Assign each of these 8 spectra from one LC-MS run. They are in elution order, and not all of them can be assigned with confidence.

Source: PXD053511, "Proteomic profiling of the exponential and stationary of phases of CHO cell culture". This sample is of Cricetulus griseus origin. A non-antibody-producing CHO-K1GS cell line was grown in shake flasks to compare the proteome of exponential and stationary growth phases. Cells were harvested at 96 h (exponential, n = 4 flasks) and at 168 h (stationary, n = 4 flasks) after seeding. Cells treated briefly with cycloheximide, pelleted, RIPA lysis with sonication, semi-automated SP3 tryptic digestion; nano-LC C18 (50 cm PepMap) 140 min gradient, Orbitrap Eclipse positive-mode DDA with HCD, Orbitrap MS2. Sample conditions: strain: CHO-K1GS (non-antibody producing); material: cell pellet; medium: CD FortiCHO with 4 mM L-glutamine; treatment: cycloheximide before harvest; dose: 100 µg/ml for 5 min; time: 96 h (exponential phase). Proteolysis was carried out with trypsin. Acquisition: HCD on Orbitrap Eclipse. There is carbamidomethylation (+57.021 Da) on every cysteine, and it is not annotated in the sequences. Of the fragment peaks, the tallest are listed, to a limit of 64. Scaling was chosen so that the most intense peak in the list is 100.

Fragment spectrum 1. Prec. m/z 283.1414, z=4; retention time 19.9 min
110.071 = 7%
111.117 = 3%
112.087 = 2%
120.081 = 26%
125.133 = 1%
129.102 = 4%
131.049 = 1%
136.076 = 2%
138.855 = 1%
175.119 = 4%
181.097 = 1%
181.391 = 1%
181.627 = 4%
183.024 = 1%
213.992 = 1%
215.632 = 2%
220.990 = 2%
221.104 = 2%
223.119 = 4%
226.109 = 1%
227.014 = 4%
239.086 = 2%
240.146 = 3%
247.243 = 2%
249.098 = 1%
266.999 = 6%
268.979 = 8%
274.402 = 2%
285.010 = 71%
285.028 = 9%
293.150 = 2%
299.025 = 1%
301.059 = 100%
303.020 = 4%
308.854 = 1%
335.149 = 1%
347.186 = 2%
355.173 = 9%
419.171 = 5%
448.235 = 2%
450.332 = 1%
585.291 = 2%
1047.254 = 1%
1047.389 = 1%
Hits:
1. IFM[Oxidation]HHLCR, fairly confident, 90%
Modified residues: oxidation on M3
Measured neutral mass: 1128.536 Da
Peak assignments:
110.071  imm(H)
112.087  imm(R-17)
120.081  imm(F)
175.119  y1
293.150  y4(2+)
335.149  y2
448.235  y3
585.291  y4

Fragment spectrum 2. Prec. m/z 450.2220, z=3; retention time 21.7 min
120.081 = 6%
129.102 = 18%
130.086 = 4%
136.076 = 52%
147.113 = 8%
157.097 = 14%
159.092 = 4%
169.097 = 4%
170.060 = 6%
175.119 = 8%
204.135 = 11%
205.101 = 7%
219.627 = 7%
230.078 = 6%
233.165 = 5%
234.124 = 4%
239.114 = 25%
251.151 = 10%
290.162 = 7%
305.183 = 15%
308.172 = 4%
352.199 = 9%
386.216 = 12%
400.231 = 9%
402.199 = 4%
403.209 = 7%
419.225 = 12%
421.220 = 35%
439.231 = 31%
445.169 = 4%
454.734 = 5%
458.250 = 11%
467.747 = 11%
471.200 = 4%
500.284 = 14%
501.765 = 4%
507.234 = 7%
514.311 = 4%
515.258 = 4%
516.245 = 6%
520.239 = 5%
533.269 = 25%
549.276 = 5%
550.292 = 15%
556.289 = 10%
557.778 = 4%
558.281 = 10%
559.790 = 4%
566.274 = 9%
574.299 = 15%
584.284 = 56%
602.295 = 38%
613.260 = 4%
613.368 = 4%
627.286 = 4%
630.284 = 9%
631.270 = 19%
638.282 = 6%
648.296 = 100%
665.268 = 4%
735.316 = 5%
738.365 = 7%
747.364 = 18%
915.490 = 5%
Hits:
1. HTLSYVDNNTGK, confident, 99%
Modified residues: none
Measured neutral mass: 1347.644 Da
Peak assignments:
129.102  y1-18
130.086  y1-17
136.076  imm(Y)
147.113  y1
204.135  y2
230.078  int. DN
239.114  b2
305.183  y3
352.199  b3
402.199  y4-17
419.225  y4
421.220  b4-18
439.231  b4
445.169  int. DNNT
515.258  y5-18
516.245  y5-17
533.269  y5
574.299  a5
584.284  b5-18
602.295  b5
630.284  y6-18
631.270  y6-17
648.296  y6
747.364  y7

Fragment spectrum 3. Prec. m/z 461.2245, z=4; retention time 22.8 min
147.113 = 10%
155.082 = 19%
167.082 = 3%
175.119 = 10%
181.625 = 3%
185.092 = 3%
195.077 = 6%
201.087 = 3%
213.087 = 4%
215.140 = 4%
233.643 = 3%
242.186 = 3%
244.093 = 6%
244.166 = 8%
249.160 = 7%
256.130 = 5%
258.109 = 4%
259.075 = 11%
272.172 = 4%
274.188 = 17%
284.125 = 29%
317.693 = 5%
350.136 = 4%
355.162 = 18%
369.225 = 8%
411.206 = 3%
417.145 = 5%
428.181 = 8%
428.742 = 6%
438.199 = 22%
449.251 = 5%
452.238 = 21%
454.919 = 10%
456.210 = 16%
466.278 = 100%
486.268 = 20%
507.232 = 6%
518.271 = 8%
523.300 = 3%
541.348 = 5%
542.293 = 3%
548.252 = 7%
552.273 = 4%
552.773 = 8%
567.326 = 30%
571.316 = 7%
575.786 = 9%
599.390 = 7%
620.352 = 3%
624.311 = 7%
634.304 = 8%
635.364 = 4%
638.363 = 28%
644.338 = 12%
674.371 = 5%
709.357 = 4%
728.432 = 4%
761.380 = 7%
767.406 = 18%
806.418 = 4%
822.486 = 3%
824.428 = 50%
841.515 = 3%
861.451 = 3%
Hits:
1. LEATHTEHQSEMTSLK, tentative, 60%
Measured neutral mass: 1840.869 Da
Peak assignments:
147.113  y1
215.140  a2
242.186  y2-18
552.273  b5

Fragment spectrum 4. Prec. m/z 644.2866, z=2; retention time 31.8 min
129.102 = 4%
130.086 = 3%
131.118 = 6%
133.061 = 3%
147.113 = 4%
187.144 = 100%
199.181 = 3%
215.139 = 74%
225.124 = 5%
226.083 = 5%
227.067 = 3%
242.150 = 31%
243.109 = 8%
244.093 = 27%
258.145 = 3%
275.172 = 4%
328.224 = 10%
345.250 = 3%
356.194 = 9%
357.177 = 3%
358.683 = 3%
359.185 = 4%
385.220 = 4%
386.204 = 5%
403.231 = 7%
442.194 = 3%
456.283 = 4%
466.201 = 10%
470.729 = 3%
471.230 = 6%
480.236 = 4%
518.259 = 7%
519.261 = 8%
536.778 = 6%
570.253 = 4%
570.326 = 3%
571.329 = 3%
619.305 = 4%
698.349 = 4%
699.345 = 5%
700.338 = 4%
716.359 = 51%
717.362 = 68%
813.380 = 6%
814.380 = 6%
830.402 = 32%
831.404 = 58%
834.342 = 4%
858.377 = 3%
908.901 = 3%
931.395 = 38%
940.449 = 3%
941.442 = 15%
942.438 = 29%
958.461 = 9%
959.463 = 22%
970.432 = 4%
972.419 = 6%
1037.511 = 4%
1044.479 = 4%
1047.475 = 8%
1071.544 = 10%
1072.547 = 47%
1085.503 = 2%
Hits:
1. DQLPSDEACPR, fairly confident, 90%
Modified residues: only the fixed ones
Measured neutral mass: 1286.559 Da
Peak assignments:
226.083  b2-18
227.067  b2-17
244.093  b2
357.177  b3
466.201  y8(2+)
834.342  y7
931.395  y8
1044.479  y9
Probable second peptide in the scan: TIIQNPTDQQK, charge 2, m/z 643.34; its peaks: y1 147.113, b2 215.139, y2 275.172, b3 328.224, y3 403.231, b4 456.283, y4 518.259, b5 570.326, y5 619.305, y6 716.359, y7 830.402, y8 958.461, y9 1071.544

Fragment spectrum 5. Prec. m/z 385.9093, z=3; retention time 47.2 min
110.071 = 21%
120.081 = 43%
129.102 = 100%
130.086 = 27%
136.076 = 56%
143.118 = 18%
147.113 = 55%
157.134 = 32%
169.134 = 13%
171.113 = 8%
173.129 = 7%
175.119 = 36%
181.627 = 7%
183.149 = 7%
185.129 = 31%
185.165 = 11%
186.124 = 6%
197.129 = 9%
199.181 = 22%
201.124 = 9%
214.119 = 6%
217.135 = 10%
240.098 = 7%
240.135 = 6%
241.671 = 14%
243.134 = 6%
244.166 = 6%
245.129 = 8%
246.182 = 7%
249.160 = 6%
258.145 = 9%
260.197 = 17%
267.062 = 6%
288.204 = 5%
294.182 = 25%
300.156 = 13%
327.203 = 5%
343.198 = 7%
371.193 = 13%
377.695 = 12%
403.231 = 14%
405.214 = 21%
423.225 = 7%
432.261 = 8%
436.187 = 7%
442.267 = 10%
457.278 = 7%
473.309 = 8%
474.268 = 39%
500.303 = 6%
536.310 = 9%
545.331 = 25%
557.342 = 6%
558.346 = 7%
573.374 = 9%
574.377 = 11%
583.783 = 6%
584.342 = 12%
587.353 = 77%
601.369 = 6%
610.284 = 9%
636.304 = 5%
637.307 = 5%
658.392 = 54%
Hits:
1. VKDVLQNVLK, fairly confident, 90%
Modified residues: none
Protein's organism: Cricetulus griseus
Measured neutral mass: 1154.706 Da
Peak assignments:
129.102  y1-18
130.086  y1-17
147.113  y1
260.197  y2
343.198  b3
442.267  b4
473.309  y4
584.342  y5-17
601.369  y5

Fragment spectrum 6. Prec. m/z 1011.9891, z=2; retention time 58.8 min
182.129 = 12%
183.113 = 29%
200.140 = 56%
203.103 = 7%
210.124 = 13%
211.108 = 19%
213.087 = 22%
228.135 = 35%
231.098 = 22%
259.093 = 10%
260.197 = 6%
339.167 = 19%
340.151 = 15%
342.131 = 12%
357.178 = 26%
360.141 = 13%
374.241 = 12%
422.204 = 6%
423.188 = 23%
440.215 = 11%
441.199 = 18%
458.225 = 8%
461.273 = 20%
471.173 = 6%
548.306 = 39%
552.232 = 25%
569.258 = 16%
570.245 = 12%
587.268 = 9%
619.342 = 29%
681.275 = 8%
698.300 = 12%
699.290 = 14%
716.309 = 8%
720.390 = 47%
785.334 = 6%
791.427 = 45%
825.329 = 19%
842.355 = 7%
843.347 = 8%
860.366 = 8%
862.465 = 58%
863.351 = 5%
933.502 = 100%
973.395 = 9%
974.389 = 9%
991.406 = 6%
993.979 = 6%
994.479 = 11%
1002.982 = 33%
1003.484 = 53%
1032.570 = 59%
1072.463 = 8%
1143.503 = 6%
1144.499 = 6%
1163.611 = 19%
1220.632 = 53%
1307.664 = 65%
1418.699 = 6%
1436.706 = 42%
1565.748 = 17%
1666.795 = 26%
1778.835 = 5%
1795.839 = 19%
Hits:
1. QVETEESGMVAAATASSNLK, confident, 99%
Modified residues: none
Measured neutral mass: 2021.964 Da
Peak assignments:
200.140  a2
203.103  int. ET-28
210.124  b2-18
211.108  b2-17
213.087  int. ET-18
228.135  b2
231.098  int. ET
259.093  int. EE
260.197  y2
339.167  b3-18
340.151  b3-17
342.131  int. ETE-18
357.178  b3
360.141  int. ETE
374.241  y3
440.215  b4-18
441.199  b4-17
458.225  b4
461.273  y4
548.306  y5
569.258  b5-18
570.245  b5-17
587.268  b5
619.342  y6
698.300  b6-18
699.290  b6-17
716.309  b6
720.390  y7
785.334  b7-18
791.427  y8
842.355  b8-18
860.366  b8
862.465  y9
933.502  y10
973.395  b9-18
991.406  b9
1002.982  p-18(2+)
1003.484  p-17(2+)
1032.570  y11
1072.463  b10-18
1143.503  b11-18
1144.499  b11-18+i
1163.611  y12
1220.632  y13
1307.664  y14
1418.699  y15-18
1436.706  y15
1565.748  y16
1666.795  y17
1795.839  y18

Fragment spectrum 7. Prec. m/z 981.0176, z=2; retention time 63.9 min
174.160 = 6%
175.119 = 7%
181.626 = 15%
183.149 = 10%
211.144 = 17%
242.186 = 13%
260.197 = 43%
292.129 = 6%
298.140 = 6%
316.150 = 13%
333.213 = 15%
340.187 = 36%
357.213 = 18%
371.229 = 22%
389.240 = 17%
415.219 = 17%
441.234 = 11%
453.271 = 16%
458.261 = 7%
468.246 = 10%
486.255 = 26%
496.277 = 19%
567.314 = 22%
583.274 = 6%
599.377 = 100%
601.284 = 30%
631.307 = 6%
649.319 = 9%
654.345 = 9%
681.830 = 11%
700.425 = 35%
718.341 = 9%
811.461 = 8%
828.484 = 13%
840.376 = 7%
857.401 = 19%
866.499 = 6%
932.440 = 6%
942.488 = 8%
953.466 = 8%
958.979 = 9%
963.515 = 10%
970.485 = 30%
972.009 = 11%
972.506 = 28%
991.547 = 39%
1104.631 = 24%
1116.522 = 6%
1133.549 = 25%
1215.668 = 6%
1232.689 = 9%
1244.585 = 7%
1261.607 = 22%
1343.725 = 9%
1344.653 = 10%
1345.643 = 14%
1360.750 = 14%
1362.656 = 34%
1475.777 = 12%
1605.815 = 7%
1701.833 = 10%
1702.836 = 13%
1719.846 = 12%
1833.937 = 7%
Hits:
1. KLDEDQQLYQTPLELK, confident, 99%
Modified residues: none
Measured neutral mass: 1960.021 Da
Peak assignments:
183.149  int. PL-28
211.144  int. PL
242.186  b2
260.197  y2
292.129  int. YQ
340.187  b3-17
357.213  b3
371.229  y3-18
389.240  y3
441.234  int. TPLE
453.271  int. PLEL
458.261  a4
468.246  b4-18
486.255  b4
496.277  y8(2+)
583.274  b5-18
599.377  y5
601.284  b5
631.307  b10(2+)
681.830  b11(2+)
700.425  y6
811.461  y7-17
828.484  y7
840.376  b7-17
857.401  b7
942.488  a8
953.466  b8-17
970.485  b8
972.009  p-18(2+)
972.506  p-17(2+)
991.547  y8
1104.631  y9
1116.522  b9-17
1133.549  b9
1215.668  y10-17
1232.689  y10
1244.585  b10-17
1261.607  b10
1343.725  y11-17
1344.653  b11-18
1360.750  y11
1362.656  b11
1475.777  y12
1701.833  b14
1702.836  b14+i
1719.846  y14

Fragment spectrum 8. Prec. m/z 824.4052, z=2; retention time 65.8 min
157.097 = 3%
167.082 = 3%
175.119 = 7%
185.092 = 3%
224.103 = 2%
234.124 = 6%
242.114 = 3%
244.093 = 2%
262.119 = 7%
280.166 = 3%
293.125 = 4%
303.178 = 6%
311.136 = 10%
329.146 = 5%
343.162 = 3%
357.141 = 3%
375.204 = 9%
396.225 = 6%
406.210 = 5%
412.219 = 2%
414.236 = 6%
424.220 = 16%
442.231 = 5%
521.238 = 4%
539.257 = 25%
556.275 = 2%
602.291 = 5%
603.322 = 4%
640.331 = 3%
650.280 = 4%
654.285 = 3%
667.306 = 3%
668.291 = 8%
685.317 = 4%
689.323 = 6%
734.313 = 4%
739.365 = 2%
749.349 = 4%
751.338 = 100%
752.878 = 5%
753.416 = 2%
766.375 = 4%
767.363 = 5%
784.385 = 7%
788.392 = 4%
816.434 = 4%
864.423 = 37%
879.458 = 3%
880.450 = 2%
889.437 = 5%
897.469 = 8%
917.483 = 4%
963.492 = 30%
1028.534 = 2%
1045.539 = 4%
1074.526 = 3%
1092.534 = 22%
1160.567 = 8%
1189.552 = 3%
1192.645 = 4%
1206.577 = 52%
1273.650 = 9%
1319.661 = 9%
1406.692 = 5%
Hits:
1. SGPSLNEVIPDSYNR, confident, 99%
Modified residues: none
Protein's organism: Cricetulus griseus
Measured neutral mass: 1646.796 Da
Peak assignments:
157.097  int. PS-28
167.082  int. PS-18
175.119  y1
185.092  int. PS
224.103  b3-18
242.114  b3
244.093  int. NE
311.136  b4-18
329.146  b4
343.162  int. NEV
412.219  int. PSLN
414.236  a5
424.220  b5-18
442.231  b5
539.257  y4
556.275  b6
640.331  int. PSLNEV
654.285  y5
667.306  b7-18
668.291  b7-17
685.317  b7
734.313  y6-17
751.338  y6
766.375  b8-18
767.363  b8-17
784.385  b8
864.423  y7
879.458  b9-18
880.450  b9-17
897.469  b9
963.492  y8
1074.526  y9-18
1092.534  y9
1189.552  y10-17
1206.577  y10
1319.661  y11
1406.692  y12
Probable second peptide in the scan: AGVSCCELAEKDFLTVSPSDQR, charge 3, m/z 823.72; its peaks: y2 303.178, y5 602.291, y6 689.323, y7 788.392, y8 889.437